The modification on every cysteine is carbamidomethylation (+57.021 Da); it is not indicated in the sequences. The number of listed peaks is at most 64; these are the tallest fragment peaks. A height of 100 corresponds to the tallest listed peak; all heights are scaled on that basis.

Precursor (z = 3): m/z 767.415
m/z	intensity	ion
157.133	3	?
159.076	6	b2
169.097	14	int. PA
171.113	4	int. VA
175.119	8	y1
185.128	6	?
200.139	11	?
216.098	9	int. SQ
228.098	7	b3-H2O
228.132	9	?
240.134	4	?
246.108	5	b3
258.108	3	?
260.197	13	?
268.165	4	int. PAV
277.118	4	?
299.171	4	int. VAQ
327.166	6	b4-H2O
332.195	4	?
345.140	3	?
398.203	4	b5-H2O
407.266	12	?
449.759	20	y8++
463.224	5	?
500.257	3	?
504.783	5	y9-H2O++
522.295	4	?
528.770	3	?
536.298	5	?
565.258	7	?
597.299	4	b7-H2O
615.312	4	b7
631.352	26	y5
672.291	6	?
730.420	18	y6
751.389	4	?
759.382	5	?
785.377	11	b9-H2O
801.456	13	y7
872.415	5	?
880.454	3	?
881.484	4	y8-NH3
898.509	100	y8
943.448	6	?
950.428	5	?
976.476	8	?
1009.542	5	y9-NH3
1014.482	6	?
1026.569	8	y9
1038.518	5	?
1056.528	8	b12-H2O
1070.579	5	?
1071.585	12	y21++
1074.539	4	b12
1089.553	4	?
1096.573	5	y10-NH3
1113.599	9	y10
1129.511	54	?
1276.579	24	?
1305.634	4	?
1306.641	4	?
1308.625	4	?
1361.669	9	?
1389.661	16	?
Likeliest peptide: TGSVAQASTLTGLSQPAVSQQLR
Posterior probability: 99%
PTMs: none
Elemental formula: C96H166N30O35
Share of listed intensity explained: 54%
Observed mass: 2299.223 Da
Order taken from the database: T1-G2, V4-A7, S8-G12, S19-L22
Apparently also in the isolation window: ARGEEELSAADFLK [z=2] - 260.197: y2; 407.266: y3; 522.295: y4; 672.291: b6; 872.415: b8; 943.448: b9; 1014.482: b10; 1129.511: b11; 1276.579: b12; 1308.625: y12; 1389.661: b13

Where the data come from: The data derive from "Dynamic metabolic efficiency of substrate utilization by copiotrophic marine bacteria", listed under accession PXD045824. Organisms in this study: Alteromonas macleodii and Ruegeria pomeroyi DSS-3. Experimental condition: strain: DSS-3; material: cells; medium: glucose + acetate. Digestion: trypsin. Source instrument: Orbitrap Fusion.